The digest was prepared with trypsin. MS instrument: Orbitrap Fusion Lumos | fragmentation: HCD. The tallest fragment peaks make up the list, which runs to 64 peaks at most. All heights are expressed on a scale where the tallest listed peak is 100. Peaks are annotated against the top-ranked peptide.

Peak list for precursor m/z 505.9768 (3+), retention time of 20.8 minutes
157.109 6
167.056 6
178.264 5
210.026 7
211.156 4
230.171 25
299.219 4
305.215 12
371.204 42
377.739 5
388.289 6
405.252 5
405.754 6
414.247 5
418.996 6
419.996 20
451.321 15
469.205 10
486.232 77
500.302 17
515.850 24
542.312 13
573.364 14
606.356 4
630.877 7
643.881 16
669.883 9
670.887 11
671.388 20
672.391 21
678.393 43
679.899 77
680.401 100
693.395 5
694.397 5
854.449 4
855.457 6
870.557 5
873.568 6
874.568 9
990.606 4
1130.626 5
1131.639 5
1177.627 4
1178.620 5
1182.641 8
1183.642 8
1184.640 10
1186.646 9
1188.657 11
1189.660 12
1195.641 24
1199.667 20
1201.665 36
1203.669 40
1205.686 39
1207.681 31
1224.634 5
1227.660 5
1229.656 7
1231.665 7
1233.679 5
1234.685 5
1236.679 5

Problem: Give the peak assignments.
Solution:
- intact tag, 305.22
- b3, 371.20
- y1, 451.32
- b4-NH3, 469.21
- b4, 486.23
- precursor-NH3 3+, 500.30
- y3 2+, 515.85
- y4 2+, 573.36
- y5 2+, 630.88

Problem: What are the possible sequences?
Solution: RVDDFK[TMTpro]K[TMTpro]
Estimated confidence: high

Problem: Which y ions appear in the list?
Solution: y1, y3, y4 and y5.

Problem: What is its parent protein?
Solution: Caveolae-associated protein 1 (Cavin1, O54724), residues 230 to 236.